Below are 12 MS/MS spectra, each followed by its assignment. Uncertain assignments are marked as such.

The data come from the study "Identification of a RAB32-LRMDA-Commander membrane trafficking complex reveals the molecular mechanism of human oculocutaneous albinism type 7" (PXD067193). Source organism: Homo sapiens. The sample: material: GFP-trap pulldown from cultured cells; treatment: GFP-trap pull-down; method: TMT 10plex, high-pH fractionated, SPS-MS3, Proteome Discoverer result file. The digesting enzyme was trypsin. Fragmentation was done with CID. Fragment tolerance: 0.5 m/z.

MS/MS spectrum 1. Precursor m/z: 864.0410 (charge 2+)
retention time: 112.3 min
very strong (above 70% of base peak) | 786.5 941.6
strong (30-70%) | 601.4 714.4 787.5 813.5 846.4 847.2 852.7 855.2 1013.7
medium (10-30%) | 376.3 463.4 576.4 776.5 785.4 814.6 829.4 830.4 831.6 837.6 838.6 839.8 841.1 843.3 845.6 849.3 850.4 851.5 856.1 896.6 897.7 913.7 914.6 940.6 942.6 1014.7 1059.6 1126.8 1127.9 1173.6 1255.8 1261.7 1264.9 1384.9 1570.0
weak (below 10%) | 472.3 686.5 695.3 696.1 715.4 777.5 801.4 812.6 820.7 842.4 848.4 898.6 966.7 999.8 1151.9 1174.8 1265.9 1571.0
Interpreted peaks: y1 376.3, y2 463.4, y3 576.4, y5 786.5, y6 914.6, y7 1013.7, y8 1126.8, y9 1255.8, y10 1384.9, b2 472.3, b3 601.4, b4 714.4, b5 813.5, b6 941.6, b8 1151.9, b9 1264.9, y6-H2O 896.6, a4 686.5, parent-H2O^2+ 855.2, b4 iso1 715.4, y5 iso1 787.5, b5 iso1 814.6, b6 iso1 942.6, y7 iso1 1014.7, y8 iso1 1127.9, b9 iso1 1265.9
Best hit: (+229.16)-LEEIVQPIISK(+229.16) [0.99]
Observed mass: 1726.067 Da

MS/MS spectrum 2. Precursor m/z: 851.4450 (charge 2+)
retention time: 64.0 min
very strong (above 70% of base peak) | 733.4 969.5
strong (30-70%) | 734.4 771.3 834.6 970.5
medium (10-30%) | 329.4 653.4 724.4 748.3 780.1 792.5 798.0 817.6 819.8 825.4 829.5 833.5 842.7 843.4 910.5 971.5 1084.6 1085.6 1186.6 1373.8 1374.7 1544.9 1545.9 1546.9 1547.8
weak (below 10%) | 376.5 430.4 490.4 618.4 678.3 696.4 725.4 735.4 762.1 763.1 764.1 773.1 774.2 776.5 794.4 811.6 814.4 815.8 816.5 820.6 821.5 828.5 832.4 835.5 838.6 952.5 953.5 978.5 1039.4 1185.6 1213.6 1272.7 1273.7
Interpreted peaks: y1 376.5, y2 490.4, y3 653.4, y4 724.4, y6 969.5, y7 1084.6, y8 1185.6, y9 1272.7, y10 1373.8, b2 430.4, b4 618.4, b5 733.4, b7 978.5, y5-NH3 838.6, y6-NH3 952.5, y10-H2O^2+ 678.3, b6-H2O 829.5, parent-H2O^2+ 842.7, y4 iso1 725.4, b5 iso1 734.4, y6 iso1 970.5
Best hit: (+229.16)-VTSTN(+0.98)NMAYNK(+229.16) [0.95]
Observed mass: 1700.875 Da

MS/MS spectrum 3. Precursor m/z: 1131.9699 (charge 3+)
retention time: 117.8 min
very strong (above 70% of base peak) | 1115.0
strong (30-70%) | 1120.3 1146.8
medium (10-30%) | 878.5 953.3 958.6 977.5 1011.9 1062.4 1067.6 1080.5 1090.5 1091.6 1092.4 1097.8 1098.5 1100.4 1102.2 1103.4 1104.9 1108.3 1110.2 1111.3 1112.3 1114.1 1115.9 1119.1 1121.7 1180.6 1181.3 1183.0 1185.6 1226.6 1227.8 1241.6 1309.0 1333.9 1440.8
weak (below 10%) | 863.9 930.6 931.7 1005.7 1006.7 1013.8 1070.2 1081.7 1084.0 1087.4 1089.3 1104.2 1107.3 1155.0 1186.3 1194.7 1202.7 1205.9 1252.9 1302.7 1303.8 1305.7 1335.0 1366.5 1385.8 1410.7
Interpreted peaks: y11 1440.8, b7 1202.7, b15^2+ 1005.7, b16^2+ 1062.4
Best hit: (+229.16)-K(+229.16)LNVSSDTVQHGVEGLTYLLTESSK(+229.16) selected as M+1 [0.60]; or another sequence or form [0.40]
Observed mass: 3392.888 Da (M+1 peak)

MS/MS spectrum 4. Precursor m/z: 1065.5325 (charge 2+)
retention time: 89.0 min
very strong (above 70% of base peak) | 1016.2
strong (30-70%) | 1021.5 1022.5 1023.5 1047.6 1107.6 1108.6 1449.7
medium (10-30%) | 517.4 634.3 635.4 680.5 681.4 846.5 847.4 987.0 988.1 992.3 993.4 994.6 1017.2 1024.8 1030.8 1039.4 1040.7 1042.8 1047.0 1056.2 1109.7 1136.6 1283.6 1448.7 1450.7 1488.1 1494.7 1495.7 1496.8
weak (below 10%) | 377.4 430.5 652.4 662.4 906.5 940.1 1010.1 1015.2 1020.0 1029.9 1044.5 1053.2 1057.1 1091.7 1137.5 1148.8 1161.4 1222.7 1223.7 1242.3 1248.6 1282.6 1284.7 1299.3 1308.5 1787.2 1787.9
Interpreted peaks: y3 634.3, y5 846.5, y7 1107.6, y8 1222.7, y10 1448.7, b2 430.5, b3 517.4, b4 680.5, b6 906.5, b7 1021.5, b9 1282.6, b11 1494.7, b4-H2O 662.4, a4 652.4, b4 iso1 681.4
Best hit: (+229.16)-ISSYPEDNFPDEEK(+229.16) selected as M+2 [0.90]; or (+229.16)-ISSYPEDN(+0.98)FPDEEK(+229.16) selected as M+1 [0.10]
Deamidation and a 13C precursor both add about 1 Da.
Observed mass: 2129.050 Da (M+2 peak)

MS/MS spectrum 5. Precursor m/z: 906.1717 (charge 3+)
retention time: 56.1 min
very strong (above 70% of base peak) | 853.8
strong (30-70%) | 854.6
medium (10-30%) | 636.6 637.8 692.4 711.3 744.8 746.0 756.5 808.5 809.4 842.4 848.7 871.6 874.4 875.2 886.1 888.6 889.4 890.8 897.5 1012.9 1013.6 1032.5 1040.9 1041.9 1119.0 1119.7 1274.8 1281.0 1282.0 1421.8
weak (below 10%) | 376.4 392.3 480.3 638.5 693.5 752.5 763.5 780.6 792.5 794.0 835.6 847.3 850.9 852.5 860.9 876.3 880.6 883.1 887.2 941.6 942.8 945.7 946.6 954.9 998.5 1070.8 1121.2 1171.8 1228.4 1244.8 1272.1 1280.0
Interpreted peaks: y3 636.6, y5 808.5, y14^2+ 1012.9, y16^2+ 1119.0, b2 480.3, b4 692.4, b9^2+ 744.8, b11^2+ 850.9, b12^2+ 886.1, b13^2+ 954.9, b15^2+ 1040.9, y7-H2O 998.5, b4 iso1 693.5
Best hit: (+229.16)-LHPDK(+229.16)NPNNPNAHGDFLK(+229.16) selected as M+1 [0.65]; or (+229.16)-LHPDK(+229.16)NPNNPN(+0.98)AHGDFLK(+229.16) [0.10]; or another sequence or form [0.25]
Deamidation and a 13C precursor both add about 1 Da.
Observed mass: 2715.493 Da (M+1 peak)

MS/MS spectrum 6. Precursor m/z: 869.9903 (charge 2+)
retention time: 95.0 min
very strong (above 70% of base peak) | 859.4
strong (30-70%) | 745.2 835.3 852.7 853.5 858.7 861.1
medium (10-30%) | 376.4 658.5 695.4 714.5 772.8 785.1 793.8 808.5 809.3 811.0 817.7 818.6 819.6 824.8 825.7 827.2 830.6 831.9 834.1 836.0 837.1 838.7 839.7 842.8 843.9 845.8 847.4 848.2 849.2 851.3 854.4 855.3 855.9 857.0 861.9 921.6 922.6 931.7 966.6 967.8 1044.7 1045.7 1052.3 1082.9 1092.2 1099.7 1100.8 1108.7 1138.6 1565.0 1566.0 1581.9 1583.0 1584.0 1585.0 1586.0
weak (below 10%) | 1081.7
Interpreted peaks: y6 658.5, y7 818.6, y8 931.7, y9 1044.7, y11^2+ 745.2, b4 695.4, b5 808.5, b6 921.6, b7 1081.7, b8 1138.6, b12 1565.0, parent-H2O^2+ 861.1, y7 iso1 819.6, y9 iso1 1045.7
Best hit: SYSK(+229.16)LLC(+57.02)GLLAER [0.90]
Observed mass: 1737.966 Da

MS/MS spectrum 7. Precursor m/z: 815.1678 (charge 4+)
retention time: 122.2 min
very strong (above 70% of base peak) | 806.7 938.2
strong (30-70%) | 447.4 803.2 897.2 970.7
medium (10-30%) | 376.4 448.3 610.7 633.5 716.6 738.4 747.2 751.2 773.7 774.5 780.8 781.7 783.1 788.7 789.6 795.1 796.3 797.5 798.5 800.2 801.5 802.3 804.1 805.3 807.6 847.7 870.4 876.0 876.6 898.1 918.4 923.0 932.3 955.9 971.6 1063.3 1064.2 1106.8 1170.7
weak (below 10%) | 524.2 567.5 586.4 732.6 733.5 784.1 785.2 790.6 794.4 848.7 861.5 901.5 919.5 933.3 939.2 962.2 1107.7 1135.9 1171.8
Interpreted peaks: y1 376.4, y2 447.4, y4 747.2, y5 861.5, y6 918.4, y9^2+ 567.5, y13^2+ 783.1, y18^3+ 732.6, b6 803.2, b11^2+ 716.6, b14^2+ 897.2, b15^2+ 970.7, b18^2+ 1106.8, b20^2+ 1170.7, b6-H2O 785.2, b17^2+ or b8 1063.3, y2 iso1 448.3, y6 iso1 919.5
Best hit: (+229.16)-SGPFGQIFRPDN(+0.98)FVFGQSGAGNNWAK(+229.16) [0.90]
Observed mass: 3256.642 Da

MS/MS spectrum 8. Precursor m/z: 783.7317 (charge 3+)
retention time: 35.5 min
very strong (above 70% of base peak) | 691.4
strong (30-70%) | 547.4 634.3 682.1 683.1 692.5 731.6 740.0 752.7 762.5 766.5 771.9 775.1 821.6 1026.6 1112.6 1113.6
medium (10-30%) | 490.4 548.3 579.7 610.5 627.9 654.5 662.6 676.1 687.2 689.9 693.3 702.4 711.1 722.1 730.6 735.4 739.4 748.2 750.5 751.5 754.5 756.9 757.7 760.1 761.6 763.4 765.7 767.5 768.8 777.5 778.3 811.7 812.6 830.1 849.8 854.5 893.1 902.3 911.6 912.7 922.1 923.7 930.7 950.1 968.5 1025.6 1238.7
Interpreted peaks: y3 490.4, y4 547.4, y5 634.3, y6 691.4, y7 854.5, y8 911.6, y9 968.5, y10 1025.6, y11 1112.6, b17^2+ 830.1, b20^2+ 930.7, b12-H2O^2+ 610.5, b21-H2O^2+ 950.1, y4 iso1 548.3, y6 iso1 692.5
Best hit: YGSGGGSK(+229.16)GGSISGGGYGSGGGK(+229.16) [0.90]
Observed mass: 2348.173 Da

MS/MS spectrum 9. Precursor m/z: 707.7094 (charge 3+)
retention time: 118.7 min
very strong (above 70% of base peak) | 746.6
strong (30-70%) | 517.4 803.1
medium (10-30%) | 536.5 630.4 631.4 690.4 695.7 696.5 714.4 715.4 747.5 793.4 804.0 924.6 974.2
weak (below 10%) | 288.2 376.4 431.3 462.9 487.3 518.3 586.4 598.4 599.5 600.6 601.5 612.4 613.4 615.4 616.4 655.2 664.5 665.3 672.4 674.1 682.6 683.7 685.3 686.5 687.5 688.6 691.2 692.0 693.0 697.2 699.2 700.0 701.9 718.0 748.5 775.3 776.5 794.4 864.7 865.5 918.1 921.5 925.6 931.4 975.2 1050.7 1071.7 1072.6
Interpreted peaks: y2 288.2, y4 517.4, y5 630.4, y6 793.4, y7 921.5, y8 1050.7, b4 714.4, b6 924.6, b7 1071.7, b7^2+ 536.5, b10^2+ 746.6, b11^2+ 803.1, b14^2+ 974.2, y5-H2O 612.4, y5-NH3 613.4, b4-H2O 696.5, y4 iso1 518.3, y5 iso1 631.4, b4 iso1 715.4, b6 iso1 925.6
Best hit: (+229.16)-QNLEPLFEQYINN(+0.98)LR [0.40]; or (+229.16)-QNLEPLFEQYIN(+0.98)NLR [0.20]; or another sequence or form [0.40]
Too few site-determining ions to place the modification firmly.
Observed mass: 2120.106 Da

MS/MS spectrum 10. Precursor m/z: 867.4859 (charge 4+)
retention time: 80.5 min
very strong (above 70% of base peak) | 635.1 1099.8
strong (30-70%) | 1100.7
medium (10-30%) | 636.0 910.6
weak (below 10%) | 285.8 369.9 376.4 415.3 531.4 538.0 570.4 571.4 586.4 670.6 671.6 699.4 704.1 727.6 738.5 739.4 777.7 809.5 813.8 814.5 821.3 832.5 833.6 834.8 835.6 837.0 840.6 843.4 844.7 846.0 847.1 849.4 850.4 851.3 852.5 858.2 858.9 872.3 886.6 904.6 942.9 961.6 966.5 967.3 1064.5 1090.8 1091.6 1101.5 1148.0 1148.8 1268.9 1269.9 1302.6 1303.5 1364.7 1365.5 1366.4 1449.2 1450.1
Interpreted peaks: y3 570.4, y5 738.5, y9^2+ 538.0, y11 1268.9, y11^2+ 635.1, y12^2+ 670.6, b19^2+ 1099.8, b25^2+ 1364.7, y3 iso1 571.4, y5 iso1 739.4, y11 iso1 1269.9
Best hit: (+229.16)-EEGK(+229.16)GPVAVTGASTPEGTAPPPPAAPAPPK(+229.16) selected as M+1 [0.90]
Observed mass: 3465.914 Da (M+1 peak)

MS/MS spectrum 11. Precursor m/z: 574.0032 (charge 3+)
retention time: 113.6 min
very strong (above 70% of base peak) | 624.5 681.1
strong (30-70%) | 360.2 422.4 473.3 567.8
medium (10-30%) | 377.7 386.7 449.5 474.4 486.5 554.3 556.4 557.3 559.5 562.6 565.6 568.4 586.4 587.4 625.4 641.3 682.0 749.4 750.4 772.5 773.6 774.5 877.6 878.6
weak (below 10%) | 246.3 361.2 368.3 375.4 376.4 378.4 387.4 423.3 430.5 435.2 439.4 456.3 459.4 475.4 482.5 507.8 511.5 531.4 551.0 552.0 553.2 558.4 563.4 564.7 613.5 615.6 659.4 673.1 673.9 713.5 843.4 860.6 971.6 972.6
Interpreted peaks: y2 246.3, y3 360.2, y4 473.3, y5 586.4, y6 749.4, y6^2+ 375.4, y7 877.6, y7^2+ 439.4, y9^2+ 531.4, b3 459.4, b5 659.4, b6 772.5, b7 843.4, b7^2+ 422.4, b8 971.6, b8^2+ 486.5, b9^2+ 567.8, b10^2+ 624.5, b11^2+ 681.1, b13^2+ 773.6, y4-NH3 456.3, b4-H2O 554.3, b5-H2O 641.3, y3 iso1 361.2, y4 iso1 474.4, y5 iso1 587.4, y6 iso1 750.4, y7 iso1 878.6, b8 iso1 972.6
Best hit: (+229.16)-AASISLAQYLINAR [0.99]
Observed mass: 1718.988 Da

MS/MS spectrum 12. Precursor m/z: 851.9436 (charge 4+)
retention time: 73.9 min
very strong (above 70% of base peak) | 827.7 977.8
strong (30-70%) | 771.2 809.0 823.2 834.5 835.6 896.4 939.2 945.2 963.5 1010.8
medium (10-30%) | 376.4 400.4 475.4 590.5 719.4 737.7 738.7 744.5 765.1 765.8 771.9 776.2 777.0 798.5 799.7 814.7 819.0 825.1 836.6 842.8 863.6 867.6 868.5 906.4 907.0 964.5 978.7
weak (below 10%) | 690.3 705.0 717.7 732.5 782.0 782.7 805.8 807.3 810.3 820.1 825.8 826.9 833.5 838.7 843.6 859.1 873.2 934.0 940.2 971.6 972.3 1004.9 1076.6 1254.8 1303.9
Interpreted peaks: y1 376.4, y2 475.4, y3 590.5, y4 719.4, y5 834.5, y6 963.5, y7 1076.6, y19^2+ 1303.9, b3^2+ 400.4, b8^2+ 765.1, b18^3+ 896.4, b20^3+ 977.8, b21^3+ 1010.8, y19-H3PO4^2+ 1254.8, b4-H2O 838.7, b20-H3PO4^3+ 945.2, y14^2+ or b19^3+ 939.2, parent-H3PO4^4+ 827.7, y6 iso1 964.5
Best hit: (+229.16)-K(+229.16)PDGVK(+229.16)ESTESS(+79.97)NTTIEDEDVK(+229.16) [0.30]; or (+229.16)-K(+229.16)PDGVK(+229.16)ESTES(+79.97)SNTTIEDEDVK(+229.16) [0.30]; or (+229.16)-K(+229.16)PDGVK(+229.16)ESTESSNT(+79.97)TIEDEDVK(+229.16) [0.10]; or (+229.16)-K(+229.16)PDGVK(+229.16)ESTESSNTT(+79.97)IEDEDVK(+229.16) [0.10]; or another sequence or form [0.20]
Too few site-determining ions to place the modification firmly.
Observed mass: 3403.745 Da